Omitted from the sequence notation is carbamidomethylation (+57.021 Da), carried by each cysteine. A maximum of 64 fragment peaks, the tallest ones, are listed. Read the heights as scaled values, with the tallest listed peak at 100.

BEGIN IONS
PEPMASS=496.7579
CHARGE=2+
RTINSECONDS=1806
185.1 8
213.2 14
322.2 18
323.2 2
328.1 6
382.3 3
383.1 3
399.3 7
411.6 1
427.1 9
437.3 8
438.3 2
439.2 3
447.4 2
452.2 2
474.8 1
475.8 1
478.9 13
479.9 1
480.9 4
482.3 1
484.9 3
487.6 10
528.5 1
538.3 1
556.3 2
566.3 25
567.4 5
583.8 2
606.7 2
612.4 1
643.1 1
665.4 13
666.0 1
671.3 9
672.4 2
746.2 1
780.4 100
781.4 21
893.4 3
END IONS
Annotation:
- 322.2: y2
- 437.3: y3
- 566.3: y4
- 665.4: y5
- 780.4: y6
- 893.4: y7
- 447.4: y7^2+
- 213.2: b2
- 328.1: b3
- 427.1: b4
- 556.3: b5
- 671.3: b6
- 538.3: b5-H2O
- 185.1: a2
- 399.3: a4
- 487.6: prec-H2O^2+
- 438.3: y3 13C
- 567.4: y4 13C
- 672.4: b6 13C
- 781.4: y6 13C
Call: VLDVEDFR
Confidence: secure
Precursor error: +3.8 ppm
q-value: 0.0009
Observed mass: 991.501 Da
Order taken from the database: F7-R8

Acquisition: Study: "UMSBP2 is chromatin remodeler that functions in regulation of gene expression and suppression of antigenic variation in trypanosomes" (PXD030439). Species of origin: Trypanosoma brucei. Sample details: material: cell lysate; treatment: affinity pull-down with TbUMSBP2 bait; extract: high-salt eluate, SDS-PAGE gel band, tryptic digest. Proteolysis: trypsin. How were the spectra acquired? On LTQ Orbitrap, using CID. Expect fragment mass errors of up to 0.5 m/z.